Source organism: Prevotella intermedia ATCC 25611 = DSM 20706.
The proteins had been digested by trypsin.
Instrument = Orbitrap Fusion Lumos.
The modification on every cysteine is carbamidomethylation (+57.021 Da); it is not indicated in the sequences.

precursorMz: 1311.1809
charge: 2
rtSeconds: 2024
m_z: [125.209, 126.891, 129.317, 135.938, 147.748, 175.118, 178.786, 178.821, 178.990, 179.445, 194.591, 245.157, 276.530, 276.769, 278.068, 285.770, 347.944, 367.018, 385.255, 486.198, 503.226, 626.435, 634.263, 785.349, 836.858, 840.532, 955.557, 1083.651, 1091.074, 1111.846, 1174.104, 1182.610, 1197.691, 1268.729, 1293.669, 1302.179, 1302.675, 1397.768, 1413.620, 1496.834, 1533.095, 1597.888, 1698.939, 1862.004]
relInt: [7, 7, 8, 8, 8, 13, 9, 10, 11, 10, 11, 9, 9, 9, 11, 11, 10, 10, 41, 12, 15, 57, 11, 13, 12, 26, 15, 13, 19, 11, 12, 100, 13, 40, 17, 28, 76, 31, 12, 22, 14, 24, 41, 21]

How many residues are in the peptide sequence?
Its length is 23 residues.

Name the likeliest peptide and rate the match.
EKPSFGNYTTVEANKDVDLKPLR
Confidence: 0.99

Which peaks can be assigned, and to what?
175.118: y1
385.255: y3
503.226: internal PSFGN
626.435: y5
840.532: y7
955.557: y8
1083.651: y9
1174.104: y21-NH3^2
1182.610: y21^2
1197.691: y10
1268.729: y11
1302.179: parent-H2O^2
1302.675: parent-NH3^2
1397.768: y12
1496.834: y13
1597.888: y14
1698.939: y15
1862.004: y16

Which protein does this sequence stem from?
Alpha-2-macroglobulin (CTI18_05880, A0A2G8IBJ9), residues 764 to 786 (not unique: other genes encoding it, 1).

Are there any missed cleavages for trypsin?
1 found, after K15.

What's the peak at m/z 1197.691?
Ion: y10. m/z: 1197.691. Corresponds to the last 10 residues (NKDVDLKPLR), charge 1+.

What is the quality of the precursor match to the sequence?
With a calculated m/z of 1311.1821, the error comes to -0.9 ppm.